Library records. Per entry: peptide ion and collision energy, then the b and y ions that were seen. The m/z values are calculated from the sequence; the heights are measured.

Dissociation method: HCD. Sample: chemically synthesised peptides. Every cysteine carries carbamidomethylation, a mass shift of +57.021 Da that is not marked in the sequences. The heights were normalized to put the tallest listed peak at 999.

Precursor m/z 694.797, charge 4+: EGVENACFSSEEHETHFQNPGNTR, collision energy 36
175.119 107 y_1
187.071 512 b_2
286.140 140 b_3
391.192 88 y_10^3
535.760 108 y_9^2
544.284 999 y_5
623.942 132 y_16^3
658.327 656 y_6
719.335 484 y_12^2
783.856 88 y_13^2
786.385 376 y_7
891.893 388 y_15^2
933.454 608 y_8
935.409 974 y_16^2
1008.943 587 y_17^2
1070.513 292 y_9
1171.560 273 y_10
1300.603 137 y_11

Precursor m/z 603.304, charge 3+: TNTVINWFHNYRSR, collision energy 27
175.119 17 y_1
216.098 284 b_2
262.151 9 y_2
317.146 120 b_3
348.183 13 y_5^2
416.214 35 b_4
416.712 27 y_6^2
490.246 61 y_7^2
529.298 7 b_5
581.315 5 y_4
583.286 121 y_8^2
640.308 382 y_9^2
695.358 8 y_5
696.850 999 y_10^2
746.384 497 y_11^2
773.881 4 b_12^2
796.908 807 y_12^2
832.417 11 y_6
853.929 81 y_13^2

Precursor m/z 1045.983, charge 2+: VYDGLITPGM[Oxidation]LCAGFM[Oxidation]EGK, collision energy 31
147.113 74 y_1
204.134 65 y_2
263.139 117 b_2
333.177 37 y_3
378.166 119 b_3
435.187 269 b_4
480.212 121 y_4
548.271 486 b_5
661.356 130 b_6
665.285 289 y_12^2
684.302 195 y_6
715.809 175 y_13^2
755.339 183 y_7
762.403 125 b_7
915.370 176 y_8
1028.454 168 y_9
1232.511 77 y_11
1329.564 999 y_12
1430.611 508 y_13
1543.695 184 y_14

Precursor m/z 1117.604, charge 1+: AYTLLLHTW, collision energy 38
205.097 114 y_1
235.108 488 b_2
306.145 227 y_2
336.155 999 b_3
443.204 184 y_3
449.239 376 b_4
562.324 121 b_5

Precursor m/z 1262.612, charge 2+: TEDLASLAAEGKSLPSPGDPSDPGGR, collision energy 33
175.119 29 y_1
346.124 57 b_3
386.215 999 y_4
530.246 39 b_5
685.326 515 y_7
801.399 21 b_8
872.436 20 b_9
954.428 69 y_10
997.993 19 y_21^2
1138.512 206 y_12
1251.596 30 y_13
1338.628 94 y_14
1523.745 48 y_16
1652.787 21 y_17
1723.825 37 y_18
1794.862 28 y_19
1839.897 36 b_19

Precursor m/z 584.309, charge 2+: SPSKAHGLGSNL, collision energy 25
132.102 40 y_1
185.092 193 b_2
246.145 208 y_2
272.124 72 b_3
333.172 70 b_7^2
333.177 70 y_3
389.714 51 b_8^2
390.198 140 y_4
400.219 96 b_4
418.225 58 b_9^2
461.741 136 b_10^2
471.256 108 b_5
492.267 250 y_10^2
518.762 999 b_11^2
540.793 361 y_11^2
560.304 300 y_6
608.315 384 b_6
665.337 75 b_7
697.363 165 y_7
768.400 176 y_8
778.421 376 b_8
835.442 157 b_9
896.495 96 y_9
922.474 188 b_10
983.527 238 y_10
1036.517 51 b_11

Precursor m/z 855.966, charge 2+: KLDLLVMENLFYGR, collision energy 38
175.119 189 y_1
232.140 112 y_2
242.186 118 b_2
357.213 244 b_3
395.204 163 y_3
470.297 176 b_4
542.272 174 y_4
583.381 107 b_5
655.356 117 y_5
682.450 52 b_6
769.399 357 y_6
898.442 307 y_7
942.533 8 b_8
1029.482 852 y_8
1056.576 14 b_9
1128.551 999 y_9
1169.660 7 b_10
1241.635 580 y_10
1354.719 285 y_11
1469.746 356 y_12
1582.830 119 y_13

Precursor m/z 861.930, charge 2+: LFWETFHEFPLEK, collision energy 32
147.113 354 y_1
261.160 426 b_2
276.155 407 y_2
389.239 116 y_3
447.239 157 b_3
450.235 99 y_7^2
486.292 999 y_4
523.769 42 y_8^2
574.293 96 y_9^2
576.282 120 b_4
619.287 18 b_9^2
633.361 500 y_5
638.814 92 y_10^2
667.814 21 b_10^2
677.329 55 b_5
731.854 367 y_11^2
762.403 268 y_6
805.388 153 y_12^2
824.398 32 b_6
899.462 449 y_7
961.457 115 b_7
1046.531 265 y_8
1090.499 239 b_8
1147.578 364 y_9
1237.568 235 b_9
1276.621 289 y_10
1334.620 48 b_10
1447.704 49 b_11
1462.700 232 y_11
1576.747 31 b_12

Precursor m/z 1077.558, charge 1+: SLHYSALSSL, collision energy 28
338.182 949 b_3
501.246 606 b_4
588.278 460 b_5
659.315 957 b_6
740.383 92 y_7
772.399 999 b_7
859.431 541 b_8
877.441 462 y_8
946.463 229 b_9

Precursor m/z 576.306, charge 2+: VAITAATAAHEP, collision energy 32
116.071 158 y_1
171.113 999 b_2
245.113 19 y_2
284.197 309 b_3
382.172 455 y_3
385.245 169 b_4
434.712 24 y_9^2
453.209 187 y_4
456.282 60 b_5
491.254 30 y_10^2
524.246 192 y_5
625.294 381 y_6
696.331 495 y_7
767.368 606 y_8
868.416 839 y_9
907.500 21 b_10
981.500 216 y_10
1052.537 101 y_11

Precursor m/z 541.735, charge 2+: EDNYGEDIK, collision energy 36
147.113 569 y_1
245.077 196 b_2
260.197 798 y_2
359.120 60 b_3
362.679 7 y_6^2
375.224 270 y_3
504.266 154 y_4
522.183 5 b_4
561.288 999 y_5
579.205 46 b_5
724.351 280 y_6
838.394 133 y_7
953.421 55 y_8

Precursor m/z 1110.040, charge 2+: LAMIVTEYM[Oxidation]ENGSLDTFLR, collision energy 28
175.119 280 y_1
185.128 131 b_2
288.203 143 y_2
316.169 999 b_3
429.253 758 b_4
435.271 262 y_3
528.321 389 b_5
536.319 492 y_4
651.346 386 y_5
731.338 80 y_12^2
758.412 92 b_7
764.430 147 y_6
851.462 118 y_7
908.484 360 y_8
1022.527 465 y_9
1068.510 110 b_9
1151.569 400 y_10
1298.604 439 y_11
1461.668 567 y_12
1590.710 261 y_13
1691.758 350 y_14